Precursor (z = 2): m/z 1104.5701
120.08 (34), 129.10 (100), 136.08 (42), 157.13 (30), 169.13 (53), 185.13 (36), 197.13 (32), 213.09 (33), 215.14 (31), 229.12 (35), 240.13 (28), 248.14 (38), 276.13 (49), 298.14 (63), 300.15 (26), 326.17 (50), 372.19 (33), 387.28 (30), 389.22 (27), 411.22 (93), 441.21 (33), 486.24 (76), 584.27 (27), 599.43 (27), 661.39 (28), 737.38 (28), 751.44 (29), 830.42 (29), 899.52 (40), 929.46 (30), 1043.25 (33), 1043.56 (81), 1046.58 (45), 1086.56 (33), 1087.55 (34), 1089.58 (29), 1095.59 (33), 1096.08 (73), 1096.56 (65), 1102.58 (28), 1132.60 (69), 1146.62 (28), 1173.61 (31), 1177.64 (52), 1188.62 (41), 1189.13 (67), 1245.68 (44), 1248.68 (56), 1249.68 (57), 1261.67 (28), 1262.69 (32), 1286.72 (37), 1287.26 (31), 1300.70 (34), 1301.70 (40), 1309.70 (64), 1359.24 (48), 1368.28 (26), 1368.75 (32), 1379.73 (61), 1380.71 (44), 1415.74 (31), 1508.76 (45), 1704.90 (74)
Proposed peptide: QFLDPVEMAMFNADVIRVL (prob. 0.99)
Chemical formula: C100H158N24O28S2
Calculated mass: 2207.1119 Da
Bond coverage: 8 of 18
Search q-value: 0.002
Protein: F420-dependent methylenetetrahydromethanopterin dehydrogenase (mtd, Q6M099)
Residues: 126-144
Neutral mass: 2207.126 Da
Specificity: one end was not made by the enzyme
Order not fixed by the main ion series: Q1-F2, D4-V6, M10-D14, V15-I16, R17-L19
Explained peaks: immonium F (120.08), a(2) (248.14), b(2) (276.13), int. LDP (326.17), b(3)-17 (372.19), y(3) (387.28), b(3) (389.22), b(4)-18 (486.24), b(5)-17 (584.27), y(5) (599.43), y(10) (1177.64), y(11) (1248.68), y(11) isotope (1249.68), y(12) (1379.73), y(13) (1508.76)

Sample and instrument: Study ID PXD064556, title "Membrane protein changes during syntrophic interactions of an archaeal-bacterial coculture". Species listed for the study: Nitratidesulfovibrio vulgaris str. Hildenborough and Methanococcus maripaludis S2. Recorded for this sample: treatment: monoculture; material: whole cells; medium: CCMA medium, anaerobic, 37 °C; time: stationary phase. For digestion, trypsin was used. MS/MS on Orbitrap Exploris 480, fragmentation by HCD.